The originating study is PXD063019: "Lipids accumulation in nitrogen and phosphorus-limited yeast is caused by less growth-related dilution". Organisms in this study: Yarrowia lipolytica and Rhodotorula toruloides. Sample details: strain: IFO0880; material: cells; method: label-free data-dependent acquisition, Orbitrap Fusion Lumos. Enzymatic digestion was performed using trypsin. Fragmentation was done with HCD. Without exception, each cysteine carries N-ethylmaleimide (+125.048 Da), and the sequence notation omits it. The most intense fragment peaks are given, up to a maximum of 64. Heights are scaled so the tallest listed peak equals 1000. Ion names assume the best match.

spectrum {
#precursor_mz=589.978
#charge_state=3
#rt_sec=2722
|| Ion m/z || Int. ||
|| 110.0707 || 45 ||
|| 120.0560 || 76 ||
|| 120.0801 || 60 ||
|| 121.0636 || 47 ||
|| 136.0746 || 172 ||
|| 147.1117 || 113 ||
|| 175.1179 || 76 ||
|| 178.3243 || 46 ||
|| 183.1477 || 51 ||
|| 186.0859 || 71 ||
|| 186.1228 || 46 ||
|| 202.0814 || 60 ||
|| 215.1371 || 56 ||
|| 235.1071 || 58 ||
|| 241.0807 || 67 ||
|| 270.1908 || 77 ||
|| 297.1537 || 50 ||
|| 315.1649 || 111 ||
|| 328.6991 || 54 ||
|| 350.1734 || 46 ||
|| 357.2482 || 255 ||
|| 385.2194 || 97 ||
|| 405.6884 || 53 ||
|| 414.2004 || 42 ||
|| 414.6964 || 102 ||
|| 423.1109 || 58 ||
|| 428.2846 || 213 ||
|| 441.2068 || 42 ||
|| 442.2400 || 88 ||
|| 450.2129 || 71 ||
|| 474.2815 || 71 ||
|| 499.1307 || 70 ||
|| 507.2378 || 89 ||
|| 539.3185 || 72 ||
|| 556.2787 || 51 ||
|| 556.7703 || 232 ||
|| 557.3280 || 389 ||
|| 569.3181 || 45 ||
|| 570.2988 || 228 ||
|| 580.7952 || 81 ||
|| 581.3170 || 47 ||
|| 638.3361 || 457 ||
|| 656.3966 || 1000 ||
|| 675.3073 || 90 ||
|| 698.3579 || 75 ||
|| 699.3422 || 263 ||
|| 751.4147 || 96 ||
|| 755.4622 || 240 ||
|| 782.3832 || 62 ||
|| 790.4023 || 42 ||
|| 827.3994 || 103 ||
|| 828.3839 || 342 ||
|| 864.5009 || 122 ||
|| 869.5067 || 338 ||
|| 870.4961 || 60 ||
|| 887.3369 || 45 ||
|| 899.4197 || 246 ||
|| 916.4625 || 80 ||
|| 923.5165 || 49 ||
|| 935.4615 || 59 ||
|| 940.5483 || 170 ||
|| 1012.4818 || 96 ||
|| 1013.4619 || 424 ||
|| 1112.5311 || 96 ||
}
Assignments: 656.3966 is y6, 1013.4619 is b9, 557.3280 is y5, 828.3839 is b7, 869.5067 is y8, 699.3422 is b6, 357.2482 is y3, 899.4197 is b8, 755.4622 is y7, 556.7703 is b10(2+), 570.2988 is b5, 428.2846 is y4, 940.5483 is y9, 147.1117 is y1, 414.6964 is b7(2+), 385.2194 is b3, 1112.5311 is b10, 507.2378 is b9(2+), 442.2400 is b4, 270.1908 is b2, 539.3185 is y5-H2O, 450.2129 is b8(2+), 186.0859 is int. GQ, 328.6991 is y6(2+), 405.6884 is b7-H2O(2+), 923.5165 is y9-NH3, 350.1734 is b6(2+), 414.2004 is int. LN(deam)GQ, 441.2068 is b8-H2O(2+)
Best hit: RLN(deam)GQEEANVVEAPIK
Match confidence: very strong, 98%
Modified residues: deamidation on N3 | Formula: C75H126N22O27 | Calculated monoisotopic mass: 1766.9163 Da | Precursor neutral mass: 1766.912 Da | Stretches of unproven order: R1-L2, P14-I15